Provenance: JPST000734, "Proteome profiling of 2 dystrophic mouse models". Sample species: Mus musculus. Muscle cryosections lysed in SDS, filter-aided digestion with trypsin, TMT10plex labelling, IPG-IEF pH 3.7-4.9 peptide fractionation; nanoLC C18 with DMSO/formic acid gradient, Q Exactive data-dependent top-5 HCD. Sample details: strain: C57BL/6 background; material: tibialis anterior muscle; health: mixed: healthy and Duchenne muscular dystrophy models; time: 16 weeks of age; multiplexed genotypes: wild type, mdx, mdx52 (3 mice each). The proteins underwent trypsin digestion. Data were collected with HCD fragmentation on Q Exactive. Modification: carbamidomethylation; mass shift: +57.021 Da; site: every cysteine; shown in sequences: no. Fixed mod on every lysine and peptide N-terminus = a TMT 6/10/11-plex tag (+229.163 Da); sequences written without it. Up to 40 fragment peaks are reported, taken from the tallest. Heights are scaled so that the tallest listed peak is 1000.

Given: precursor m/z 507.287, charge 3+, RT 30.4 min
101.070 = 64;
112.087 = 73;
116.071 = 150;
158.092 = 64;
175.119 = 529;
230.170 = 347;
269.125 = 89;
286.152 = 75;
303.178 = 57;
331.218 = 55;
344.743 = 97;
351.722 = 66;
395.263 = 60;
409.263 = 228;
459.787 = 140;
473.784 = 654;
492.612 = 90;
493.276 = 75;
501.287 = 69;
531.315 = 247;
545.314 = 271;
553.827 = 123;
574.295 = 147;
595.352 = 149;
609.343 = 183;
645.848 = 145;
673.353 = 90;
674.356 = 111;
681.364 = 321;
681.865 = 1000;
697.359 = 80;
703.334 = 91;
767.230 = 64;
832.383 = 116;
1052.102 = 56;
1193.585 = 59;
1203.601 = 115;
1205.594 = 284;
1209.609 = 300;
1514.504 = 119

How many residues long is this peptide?
A total of 8 residues.

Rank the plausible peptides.
1. TKEEE[+14.0157]QQR, 90%

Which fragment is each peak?
101.070 -> Q immonium; 112.087 -> R-NH3 immonium; 158.092 -> y1-NH3; 175.119 -> y1; 230.170 -> tag ion; 286.152 -> y2-NH3; 303.178 -> y2; 331.218 -> b1; 344.743 -> b2++; 409.263 -> b3++; 473.784 -> b4++; 501.287 -> p-H2O+++; 545.314 -> b5++; 574.295 -> y4; 609.343 -> b6++; 703.334 -> y5; 832.383 -> y6

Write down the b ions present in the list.
b1, b2, b3, b4, b5 and b6.

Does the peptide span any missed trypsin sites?
Count: 1. Location: after K2.